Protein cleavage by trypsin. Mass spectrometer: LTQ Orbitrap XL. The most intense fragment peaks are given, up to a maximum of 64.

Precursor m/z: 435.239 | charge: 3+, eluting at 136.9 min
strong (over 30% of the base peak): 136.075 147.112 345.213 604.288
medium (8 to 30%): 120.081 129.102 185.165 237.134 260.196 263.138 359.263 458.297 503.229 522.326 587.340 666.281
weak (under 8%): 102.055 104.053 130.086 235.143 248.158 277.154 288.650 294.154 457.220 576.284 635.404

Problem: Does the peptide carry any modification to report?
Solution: No modifications to list.

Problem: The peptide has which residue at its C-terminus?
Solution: K, lysine.

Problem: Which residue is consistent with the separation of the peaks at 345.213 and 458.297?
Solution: Spacing 113.084 -> leucine or isoleucine (L/I), residue mass 113.084.

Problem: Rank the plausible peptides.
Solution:
1. VHGYFIELPTK 99%

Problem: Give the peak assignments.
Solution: y1 = 147.112; y2 = 248.158; y3 = 345.213; y4 = 458.297; y5 = 587.340; b2 = 237.134; b3 = 294.154; b4 = 457.220; b5 = 604.288; y1-H2O = 129.102; y1-NH3 = 130.086; imm. E = 102.055; imm. F = 120.081; imm. Y = 136.075

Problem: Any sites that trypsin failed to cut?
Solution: No missed sites.

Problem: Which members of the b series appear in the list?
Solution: b2, b3, b4 and b5.

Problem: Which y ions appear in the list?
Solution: y1, y2, y3, y4 and y5.

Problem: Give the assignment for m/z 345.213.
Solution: That's y3 at m/z 345.213, in other words the last 3 residues (PTK), charge 1+.